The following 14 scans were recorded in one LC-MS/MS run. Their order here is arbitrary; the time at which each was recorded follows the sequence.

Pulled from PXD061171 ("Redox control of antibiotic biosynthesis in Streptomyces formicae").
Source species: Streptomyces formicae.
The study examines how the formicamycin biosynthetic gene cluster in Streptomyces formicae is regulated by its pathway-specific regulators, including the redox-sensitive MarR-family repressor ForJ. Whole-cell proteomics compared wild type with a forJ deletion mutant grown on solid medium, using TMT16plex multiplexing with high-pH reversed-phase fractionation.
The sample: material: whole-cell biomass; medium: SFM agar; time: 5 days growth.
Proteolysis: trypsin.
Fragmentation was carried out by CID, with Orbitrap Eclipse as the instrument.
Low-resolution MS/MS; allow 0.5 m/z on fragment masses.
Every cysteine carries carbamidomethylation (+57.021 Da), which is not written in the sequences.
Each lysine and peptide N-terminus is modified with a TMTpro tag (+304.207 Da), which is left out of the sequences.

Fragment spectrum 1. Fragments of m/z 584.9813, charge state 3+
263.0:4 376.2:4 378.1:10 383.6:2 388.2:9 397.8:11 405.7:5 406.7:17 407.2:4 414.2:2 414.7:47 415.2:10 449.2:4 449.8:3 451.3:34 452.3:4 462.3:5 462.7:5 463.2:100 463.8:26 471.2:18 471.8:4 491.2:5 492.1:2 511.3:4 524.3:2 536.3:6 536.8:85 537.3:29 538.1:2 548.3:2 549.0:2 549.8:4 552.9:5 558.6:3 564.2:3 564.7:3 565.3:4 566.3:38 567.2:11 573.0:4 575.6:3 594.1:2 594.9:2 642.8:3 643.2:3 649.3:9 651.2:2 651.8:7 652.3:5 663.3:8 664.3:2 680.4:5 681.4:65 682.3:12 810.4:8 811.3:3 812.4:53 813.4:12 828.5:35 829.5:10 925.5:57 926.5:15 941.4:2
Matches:
* GEGTYIFDDK	very high
Identified fragments: 451.3 -> y1; 566.3 -> y2; 681.4 -> y3; 828.5 -> y4; 414.7 -> y4 2+; 941.4 -> y5; 471.2 -> y5 2+; 552.9 -> y6 2+; 491.2 -> b2; 548.3 -> b3; 649.3 -> b4; 812.4 -> b5; 406.7 -> b5 2+; 925.5 -> b6; 536.8 -> b7 2+; 651.8 -> b9 2+; 810.4 -> y4-H2O; 397.8 -> b5-H2O 2+; 463.2 -> a2 or b6 2+; 452.3 -> y1 M+1; 492.1 -> b2 M+1; 567.2 -> y2 M+1; 682.3 -> y3 M+1; 811.3 -> y4-H2O M+1; 813.4 -> b5 M+1; 829.5 -> y4 M+1; 926.5 -> b6 M+1
RT: 70.5 min

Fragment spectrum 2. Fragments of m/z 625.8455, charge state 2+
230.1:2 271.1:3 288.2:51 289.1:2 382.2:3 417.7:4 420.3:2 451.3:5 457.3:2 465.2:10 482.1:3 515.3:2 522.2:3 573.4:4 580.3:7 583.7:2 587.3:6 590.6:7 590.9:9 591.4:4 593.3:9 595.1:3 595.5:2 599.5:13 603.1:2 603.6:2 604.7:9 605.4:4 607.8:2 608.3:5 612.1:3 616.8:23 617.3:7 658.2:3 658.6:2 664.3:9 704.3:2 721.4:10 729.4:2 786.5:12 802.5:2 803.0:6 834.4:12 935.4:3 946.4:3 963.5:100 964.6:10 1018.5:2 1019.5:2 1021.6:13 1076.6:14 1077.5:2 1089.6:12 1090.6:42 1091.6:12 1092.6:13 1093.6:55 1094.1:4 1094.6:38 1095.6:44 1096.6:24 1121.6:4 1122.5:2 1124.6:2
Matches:
* CGAAGIELR	very high
Identified fragments: 288.2 -> y2; 587.3 -> y5; 729.4 -> y7; 786.5 -> y8; 465.2 -> b1; 522.2 -> b2; 593.3 -> b3; 664.3 -> b4; 721.4 -> b5; 834.4 -> b6; 963.5 -> b7; 1076.6 -> b8; 271.1 -> y2-NH3; 616.8 -> precursor-H2O 2+; 964.6 -> b7 M+1; 1077.5 -> b8 M+1
RT: 56.0 min

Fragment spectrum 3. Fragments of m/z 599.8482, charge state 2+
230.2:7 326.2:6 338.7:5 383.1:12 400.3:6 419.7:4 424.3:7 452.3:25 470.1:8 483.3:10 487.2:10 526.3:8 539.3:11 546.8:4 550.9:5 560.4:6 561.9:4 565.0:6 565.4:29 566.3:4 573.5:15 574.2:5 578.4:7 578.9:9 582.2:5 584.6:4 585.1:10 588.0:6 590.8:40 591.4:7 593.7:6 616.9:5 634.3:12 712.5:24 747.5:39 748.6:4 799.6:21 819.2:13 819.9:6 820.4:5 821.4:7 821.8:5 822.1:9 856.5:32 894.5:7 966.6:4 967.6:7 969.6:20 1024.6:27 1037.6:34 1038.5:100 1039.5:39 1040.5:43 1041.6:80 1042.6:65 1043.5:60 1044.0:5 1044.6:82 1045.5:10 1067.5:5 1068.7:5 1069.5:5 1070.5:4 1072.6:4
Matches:
* FLFSGPAR	very high
Identified fragments: 400.3 -> y4; 487.2 -> y5; 634.3 -> y6; 747.5 -> y7; 452.3 -> b1; 565.4 -> b2; 712.5 -> b3; 799.6 -> b4; 856.5 -> b5; 1024.6 -> b7; 326.2 -> y3-NH3; 383.1 -> y4-NH3; 424.3 -> a1; 590.8 -> precursor-H2O 2+; 566.3 -> b2 M+1; 748.6 -> y7 M+1
RT: 76.4 min

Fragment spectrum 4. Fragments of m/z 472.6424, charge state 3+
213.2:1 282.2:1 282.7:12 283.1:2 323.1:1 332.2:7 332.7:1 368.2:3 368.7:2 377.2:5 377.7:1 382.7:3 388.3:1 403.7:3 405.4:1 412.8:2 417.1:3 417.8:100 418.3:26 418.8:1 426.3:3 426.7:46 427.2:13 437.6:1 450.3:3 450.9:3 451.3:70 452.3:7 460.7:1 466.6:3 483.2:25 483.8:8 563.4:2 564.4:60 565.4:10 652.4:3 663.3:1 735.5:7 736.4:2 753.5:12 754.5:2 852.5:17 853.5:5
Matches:
* SFLTVIK	very high
Identified fragments: 451.3 -> y1; 564.4 -> y2; 282.7 -> y2 2+; 332.2 -> y3 2+; 382.7 -> y4 2+; 652.4 -> b3; 753.5 -> b4; 377.2 -> b4 2+; 852.5 -> b5; 426.7 -> b5 2+; 483.2 -> b6 2+; 735.5 -> b4-H2O; 368.2 -> b4-H2O 2+; 417.8 -> b5-H2O 2+; 452.3 -> y1 M+1; 565.4 -> y2 M+1; 736.4 -> b4-H2O M+1; 754.5 -> b4 M+1; 853.5 -> b5 M+1
RT: 84.3 min

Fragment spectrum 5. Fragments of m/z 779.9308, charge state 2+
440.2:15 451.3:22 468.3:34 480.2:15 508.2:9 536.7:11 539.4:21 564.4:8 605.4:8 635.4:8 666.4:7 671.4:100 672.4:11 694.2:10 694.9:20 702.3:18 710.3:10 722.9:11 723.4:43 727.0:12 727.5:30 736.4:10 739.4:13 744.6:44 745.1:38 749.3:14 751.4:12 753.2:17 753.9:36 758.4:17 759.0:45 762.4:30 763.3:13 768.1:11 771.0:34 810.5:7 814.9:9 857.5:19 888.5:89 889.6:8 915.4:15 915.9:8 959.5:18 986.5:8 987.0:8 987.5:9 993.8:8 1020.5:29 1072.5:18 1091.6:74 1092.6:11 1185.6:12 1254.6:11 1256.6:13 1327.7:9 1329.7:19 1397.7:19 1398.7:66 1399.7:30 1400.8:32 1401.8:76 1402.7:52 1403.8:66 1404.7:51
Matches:
* YAYADALLAAGR	very high
Identified fragments: 671.4 -> y7; 857.5 -> y9; 1020.5 -> y10; 1091.6 -> y11; 468.3 -> b1; 539.4 -> b2; 702.3 -> b3; 888.5 -> b5; 959.5 -> b6; 1072.5 -> b7; 1185.6 -> b8; 1256.6 -> b9; 1327.7 -> b10; 440.2 -> a1; 771.0 -> precursor-H2O 2+; 672.4 -> y7 M+1; 889.6 -> b5 M+1; 1092.6 -> y11 M+1
RT: 79.5 min

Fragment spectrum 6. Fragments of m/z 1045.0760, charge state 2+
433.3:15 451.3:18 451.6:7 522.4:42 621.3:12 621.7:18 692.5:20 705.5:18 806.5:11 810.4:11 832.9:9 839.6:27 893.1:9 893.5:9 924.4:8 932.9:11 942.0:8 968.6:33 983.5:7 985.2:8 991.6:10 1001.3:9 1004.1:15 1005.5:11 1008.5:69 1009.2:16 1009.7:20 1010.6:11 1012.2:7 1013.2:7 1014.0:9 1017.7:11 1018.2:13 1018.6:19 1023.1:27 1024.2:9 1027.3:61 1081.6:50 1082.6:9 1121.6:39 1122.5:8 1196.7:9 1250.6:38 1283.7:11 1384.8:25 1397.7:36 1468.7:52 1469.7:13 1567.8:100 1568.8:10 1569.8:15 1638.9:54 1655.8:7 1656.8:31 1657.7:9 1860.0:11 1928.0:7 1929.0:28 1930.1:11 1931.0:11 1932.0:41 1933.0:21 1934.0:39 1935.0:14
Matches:
* QSGQTSDIEFAVAK	very high
Identified fragments: 451.3 -> y1; 522.4 -> y2; 692.5 -> y4; 839.6 -> y5; 968.6 -> y6; 1081.6 -> y7; 1196.7 -> y8; 1283.7 -> y9; 1384.8 -> y10; 1569.8 -> y12; 1656.8 -> y13; 433.3 -> b1; 705.5 -> b4; 806.5 -> b5; 893.5 -> b6; 1008.5 -> b7; 1121.6 -> b8; 1250.6 -> b9; 1397.7 -> b10; 1468.7 -> b11; 1567.8 -> b12; 1638.9 -> b13; 991.6 -> b7-NH3; 1082.6 -> y7 M+1; 1122.5 -> b8 M+1; 1469.7 -> b11 M+1; 1568.8 -> b12 M+1; 1657.7 -> y13 M+1
RT: 70.0 min

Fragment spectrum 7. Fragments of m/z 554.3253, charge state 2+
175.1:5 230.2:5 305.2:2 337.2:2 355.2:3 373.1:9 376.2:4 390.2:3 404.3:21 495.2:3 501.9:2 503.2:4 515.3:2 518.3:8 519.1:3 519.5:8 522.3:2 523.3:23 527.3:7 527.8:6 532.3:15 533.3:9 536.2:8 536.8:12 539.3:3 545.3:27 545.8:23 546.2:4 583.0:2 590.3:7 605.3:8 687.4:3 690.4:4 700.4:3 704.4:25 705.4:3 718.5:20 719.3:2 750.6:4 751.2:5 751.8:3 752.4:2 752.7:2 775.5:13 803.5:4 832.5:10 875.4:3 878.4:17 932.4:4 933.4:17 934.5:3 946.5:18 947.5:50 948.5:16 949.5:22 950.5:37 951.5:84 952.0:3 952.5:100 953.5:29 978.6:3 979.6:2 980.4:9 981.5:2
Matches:
* VNSLGGTR	very high
Identified fragments: 175.1 -> y1; 390.2 -> y4; 590.3 -> y6; 704.4 -> y7; 404.3 -> b1; 518.3 -> b2; 605.3 -> b3; 718.5 -> b4; 775.5 -> b5; 832.5 -> b6; 933.4 -> b7; 373.1 -> y4-NH3; 687.4 -> y7-NH3; 700.4 -> b4-H2O; 376.2 -> a1; 545.3 -> precursor-H2O 2+; 705.4 -> y7 M+1; 719.3 -> b4 M+1; 934.5 -> b7 M+1
RT: 45.0 min

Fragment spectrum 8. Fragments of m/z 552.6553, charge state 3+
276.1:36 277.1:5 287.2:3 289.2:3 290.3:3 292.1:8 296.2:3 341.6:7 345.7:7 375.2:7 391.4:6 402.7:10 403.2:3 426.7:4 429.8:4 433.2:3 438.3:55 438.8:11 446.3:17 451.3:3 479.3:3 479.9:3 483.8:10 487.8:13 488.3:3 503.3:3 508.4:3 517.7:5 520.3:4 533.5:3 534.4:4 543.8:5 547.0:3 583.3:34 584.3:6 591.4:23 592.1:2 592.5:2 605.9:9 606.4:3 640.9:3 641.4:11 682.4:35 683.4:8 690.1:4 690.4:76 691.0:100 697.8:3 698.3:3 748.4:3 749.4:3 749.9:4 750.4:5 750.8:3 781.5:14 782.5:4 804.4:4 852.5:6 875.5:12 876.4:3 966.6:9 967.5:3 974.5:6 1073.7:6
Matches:
* QSAVNAVVHALSR	very high
Identified fragments: 375.2 -> y3; 446.3 -> y4; 583.3 -> y5; 292.1 -> y5 2+; 682.4 -> y6; 781.5 -> y7; 391.4 -> y7 2+; 852.5 -> y8; 966.6 -> y9; 483.8 -> y9 2+; 533.5 -> y10 2+; 433.2 -> b1; 520.3 -> b2; 591.4 -> b3; 690.4 -> b4; 875.5 -> b6; 438.3 -> b6 2+; 974.5 -> b7; 487.8 -> b7 2+; 1073.7 -> b8; 605.9 -> b9 2+; 641.4 -> b10 2+; 503.3 -> b2-NH3; 402.7 -> b5 2+ or y12-H2O 3+; 584.3 -> y5 M+1; 683.4 -> y6 M+1; 782.5 -> y7 M+1; 876.4 -> b6 M+1; 967.5 -> y9 M+1
RT: 73.4 min

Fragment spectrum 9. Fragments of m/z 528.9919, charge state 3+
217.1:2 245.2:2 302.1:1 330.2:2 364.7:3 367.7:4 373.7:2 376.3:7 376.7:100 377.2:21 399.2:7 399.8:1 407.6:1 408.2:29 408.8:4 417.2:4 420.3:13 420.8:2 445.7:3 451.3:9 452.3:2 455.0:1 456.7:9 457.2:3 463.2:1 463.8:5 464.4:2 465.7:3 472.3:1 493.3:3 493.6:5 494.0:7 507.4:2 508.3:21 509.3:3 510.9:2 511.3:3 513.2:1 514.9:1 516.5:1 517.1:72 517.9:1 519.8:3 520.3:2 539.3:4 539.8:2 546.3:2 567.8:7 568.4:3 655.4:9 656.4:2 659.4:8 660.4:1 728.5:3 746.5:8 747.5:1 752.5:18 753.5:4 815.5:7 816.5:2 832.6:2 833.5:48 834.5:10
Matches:
* IGALSSPFGK	very high
Identified fragments: 451.3 -> y1; 508.3 -> y2; 655.4 -> y3; 752.5 -> y4; 376.7 -> y4 2+; 420.3 -> y5 2+; 463.8 -> y6 2+; 520.3 -> y7 2+; 659.4 -> b4; 746.5 -> b5; 833.5 -> b6; 539.3 -> b8 2+; 567.8 -> b9 2+; 728.5 -> b5-H2O; 815.5 -> b6-H2O; 408.2 -> b6-H2O 2+; 456.7 -> b7-H2O 2+; 452.3 -> y1 M+1; 509.3 -> y2 M+1; 656.4 -> y3 M+1; 660.4 -> b4 M+1; 747.5 -> b5 M+1; 753.5 -> y4 M+1; 816.5 -> b6-H2O M+1; 834.5 -> b6 M+1
RT: 79.9 min

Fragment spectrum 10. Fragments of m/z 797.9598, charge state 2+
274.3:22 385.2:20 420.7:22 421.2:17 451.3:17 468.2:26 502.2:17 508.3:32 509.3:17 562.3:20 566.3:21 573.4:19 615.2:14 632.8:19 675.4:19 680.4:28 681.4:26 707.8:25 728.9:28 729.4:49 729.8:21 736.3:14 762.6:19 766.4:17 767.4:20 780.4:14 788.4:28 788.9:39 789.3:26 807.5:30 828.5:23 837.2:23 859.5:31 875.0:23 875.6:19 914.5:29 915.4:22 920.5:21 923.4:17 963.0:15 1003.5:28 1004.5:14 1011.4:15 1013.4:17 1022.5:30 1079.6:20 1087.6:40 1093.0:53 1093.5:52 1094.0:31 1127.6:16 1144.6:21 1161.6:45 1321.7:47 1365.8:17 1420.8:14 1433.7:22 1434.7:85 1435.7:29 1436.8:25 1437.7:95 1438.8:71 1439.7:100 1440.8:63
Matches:
* EQLIAYGIEVR	very high
Identified fragments: 274.3 -> y2; 573.4 -> y5; 736.3 -> y6; 807.5 -> y7; 920.5 -> y8; 1161.6 -> y10; 562.3 -> b2; 675.4 -> b3; 788.4 -> b4; 859.5 -> b5; 1022.5 -> b6; 1079.6 -> b7; 1321.7 -> b9; 1420.8 -> b10; 385.2 -> y3-H2O; 1144.6 -> y10-NH3; 788.9 -> precursor-H2O 2+
RT: 78.0 min

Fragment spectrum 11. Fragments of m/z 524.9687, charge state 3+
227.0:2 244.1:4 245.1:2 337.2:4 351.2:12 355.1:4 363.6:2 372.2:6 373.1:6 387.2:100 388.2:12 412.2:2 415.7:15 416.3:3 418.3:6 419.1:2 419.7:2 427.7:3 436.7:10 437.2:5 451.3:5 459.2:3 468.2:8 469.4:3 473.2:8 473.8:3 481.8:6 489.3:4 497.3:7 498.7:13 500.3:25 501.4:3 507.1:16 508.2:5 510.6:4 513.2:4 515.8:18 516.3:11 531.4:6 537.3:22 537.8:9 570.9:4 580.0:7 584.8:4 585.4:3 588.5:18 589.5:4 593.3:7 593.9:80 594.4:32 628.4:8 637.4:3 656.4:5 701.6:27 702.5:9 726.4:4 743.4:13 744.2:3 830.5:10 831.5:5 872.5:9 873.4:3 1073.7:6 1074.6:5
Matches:
* LLGIEDQIPDR	very high
Identified fragments: 387.2 -> y3; 500.3 -> y4; 628.4 -> y5; 743.4 -> y6; 372.2 -> y6 2+; 872.5 -> y7; 436.7 -> y7 2+; 418.3 -> b1; 531.4 -> b2; 588.5 -> b3; 701.6 -> b4; 830.5 -> b5; 415.7 -> b5 2+; 1073.7 -> b7; 537.3 -> b7 2+; 593.9 -> b8 2+; 726.4 -> y6-NH3; 388.2 -> y3 M+1; 501.4 -> y4 M+1; 589.5 -> b3 M+1; 702.5 -> b4 M+1; 744.2 -> y6 M+1; 831.5 -> b5 M+1; 873.4 -> y7 M+1; 1074.6 -> b7 M+1
RT: 79.7 min

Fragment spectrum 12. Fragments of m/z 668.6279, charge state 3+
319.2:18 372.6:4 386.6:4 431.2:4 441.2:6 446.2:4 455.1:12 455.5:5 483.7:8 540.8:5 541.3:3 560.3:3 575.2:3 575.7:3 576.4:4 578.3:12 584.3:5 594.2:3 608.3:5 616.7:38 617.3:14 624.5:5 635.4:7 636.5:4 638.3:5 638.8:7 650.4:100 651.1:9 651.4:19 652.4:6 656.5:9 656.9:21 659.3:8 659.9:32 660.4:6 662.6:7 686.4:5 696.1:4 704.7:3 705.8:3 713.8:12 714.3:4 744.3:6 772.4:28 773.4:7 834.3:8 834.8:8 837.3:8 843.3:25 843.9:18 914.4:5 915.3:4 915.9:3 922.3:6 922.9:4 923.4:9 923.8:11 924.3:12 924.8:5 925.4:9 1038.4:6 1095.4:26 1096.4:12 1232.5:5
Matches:
* GSEGHHGNSGWCDSGR	very high
Identified fragments: 319.2 -> y3; 594.2 -> y5; 837.3 -> y7; 924.3 -> y8; 1038.4 -> y9; 1095.4 -> y10; 1232.5 -> y11; 616.7 -> y11 2+; 713.8 -> y13 2+; 578.3 -> b3; 635.4 -> b4; 772.4 -> b5; 455.1 -> b6 2+; 483.7 -> b7 2+; 540.8 -> b8 2+; 584.3 -> b9 2+; 843.3 -> b13 2+; 431.2 -> b2-H2O; 560.3 -> b3-H2O; 744.3 -> a5; 773.4 -> b5 M+1; 1096.4 -> y10 M+1
RT: 28.8 min

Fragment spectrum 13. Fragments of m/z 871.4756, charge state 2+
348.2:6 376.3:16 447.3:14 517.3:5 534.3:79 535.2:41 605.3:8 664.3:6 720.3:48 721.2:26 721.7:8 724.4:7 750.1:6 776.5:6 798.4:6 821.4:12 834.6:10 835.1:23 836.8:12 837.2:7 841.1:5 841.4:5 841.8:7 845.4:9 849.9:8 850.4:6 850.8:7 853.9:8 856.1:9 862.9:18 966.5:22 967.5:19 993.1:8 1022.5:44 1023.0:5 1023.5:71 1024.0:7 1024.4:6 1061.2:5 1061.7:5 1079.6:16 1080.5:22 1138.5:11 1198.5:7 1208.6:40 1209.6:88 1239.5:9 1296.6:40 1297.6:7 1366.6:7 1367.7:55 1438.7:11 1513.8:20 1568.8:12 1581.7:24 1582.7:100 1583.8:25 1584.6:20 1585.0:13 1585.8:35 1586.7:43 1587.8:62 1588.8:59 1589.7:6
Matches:
* AAGTDFVIEPYVR	very high
Identified fragments: 534.3 -> y4; 776.5 -> y6; 1022.5 -> y8; 1366.6 -> y12; 376.3 -> b1; 447.3 -> b2; 605.3 -> b4; 720.3 -> b5; 966.5 -> b7; 1079.6 -> b8; 1208.6 -> b9; 517.3 -> y4-NH3; 850.4 -> b6-NH3; 1061.7 -> b8-H2O; 348.2 -> a1; 721.2 -> b5 M+1
RT: 78.6 min

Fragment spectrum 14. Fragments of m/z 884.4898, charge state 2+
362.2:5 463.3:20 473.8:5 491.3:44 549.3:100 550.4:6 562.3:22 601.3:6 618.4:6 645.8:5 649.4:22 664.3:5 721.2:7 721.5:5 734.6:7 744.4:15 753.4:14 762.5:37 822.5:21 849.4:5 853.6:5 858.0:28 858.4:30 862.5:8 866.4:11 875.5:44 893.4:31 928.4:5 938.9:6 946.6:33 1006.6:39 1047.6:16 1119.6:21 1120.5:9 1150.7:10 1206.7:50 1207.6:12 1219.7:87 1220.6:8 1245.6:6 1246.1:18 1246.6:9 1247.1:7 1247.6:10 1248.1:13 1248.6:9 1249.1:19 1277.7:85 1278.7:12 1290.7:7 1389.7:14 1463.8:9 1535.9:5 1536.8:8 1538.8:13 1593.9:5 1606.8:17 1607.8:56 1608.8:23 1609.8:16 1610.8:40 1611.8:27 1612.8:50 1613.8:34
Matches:
* WASLLATGDAVFGR	very high
Identified fragments: 549.3 -> y5; 664.3 -> y6; 721.5 -> y7; 822.5 -> y8; 893.4 -> y9; 1006.6 -> y10; 1119.6 -> y11; 1206.7 -> y12; 1277.7 -> y13; 491.3 -> b1; 562.3 -> b2; 649.4 -> b3; 762.5 -> b4; 946.6 -> b6; 1047.6 -> b7; 1219.7 -> b9; 1290.7 -> b10; 1389.7 -> b11; 1536.8 -> b12; 1593.9 -> b13; 362.2 -> y3-NH3; 744.4 -> b4-H2O; 928.4 -> b6-H2O; 463.3 -> a1; 734.6 -> a4; 550.4 -> y5 M+1; 1120.5 -> y11 M+1; 1207.6 -> y12 M+1; 1220.6 -> b9 M+1; 1278.7 -> y13 M+1
RT: 101.2 min